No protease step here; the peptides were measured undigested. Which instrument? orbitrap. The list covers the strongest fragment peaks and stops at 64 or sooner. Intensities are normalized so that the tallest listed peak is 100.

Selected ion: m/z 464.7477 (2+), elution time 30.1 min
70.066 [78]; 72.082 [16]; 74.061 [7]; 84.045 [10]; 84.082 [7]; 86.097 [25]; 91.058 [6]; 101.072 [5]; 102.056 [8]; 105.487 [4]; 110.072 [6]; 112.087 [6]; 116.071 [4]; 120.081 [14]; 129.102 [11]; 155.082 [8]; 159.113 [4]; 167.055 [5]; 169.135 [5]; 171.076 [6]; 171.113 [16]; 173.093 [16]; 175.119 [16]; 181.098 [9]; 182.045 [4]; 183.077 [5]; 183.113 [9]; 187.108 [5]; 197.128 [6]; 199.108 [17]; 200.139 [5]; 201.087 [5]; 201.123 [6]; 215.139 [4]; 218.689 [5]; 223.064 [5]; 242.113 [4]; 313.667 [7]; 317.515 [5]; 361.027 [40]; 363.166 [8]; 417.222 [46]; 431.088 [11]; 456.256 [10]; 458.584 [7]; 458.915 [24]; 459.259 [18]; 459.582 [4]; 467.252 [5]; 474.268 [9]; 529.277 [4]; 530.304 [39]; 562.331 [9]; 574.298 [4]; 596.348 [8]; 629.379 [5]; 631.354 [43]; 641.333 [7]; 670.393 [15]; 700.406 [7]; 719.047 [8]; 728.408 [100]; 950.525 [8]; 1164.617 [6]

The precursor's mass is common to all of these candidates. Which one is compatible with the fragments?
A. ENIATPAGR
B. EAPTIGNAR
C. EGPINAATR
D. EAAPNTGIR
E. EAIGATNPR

B
Per candidate, the matched b and y ions number 1 for A, 6 for B, 1 for C, 3 for D and 3 for E.

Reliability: confident
Labelled peaks:
| m/z | ion |
|---|---|
| 175.12 | y1 |
| 417.22 | y4 |
| 530.30 | y5 |
| 631.35 | y6 |
| 728.41 | y7 |
| 201.09 | b2 |
| 183.08 | b2-H2O |
| 102.06 | a1 |
| 173.09 | a2 |
| 171.11 | internal-IG |
| 181.10 | internal-PT-H2O |
| 197.13 | internal-TI-H2O |
| 199.11 | internal-PT |
| 215.14 | internal-TI |
| 70.07 | immonium P |
| 74.06 | immonium T |
| 84.05 | immonium E-H2O |
| 86.10 | immonium L/I |
| 112.09 | immonium R-NH3 |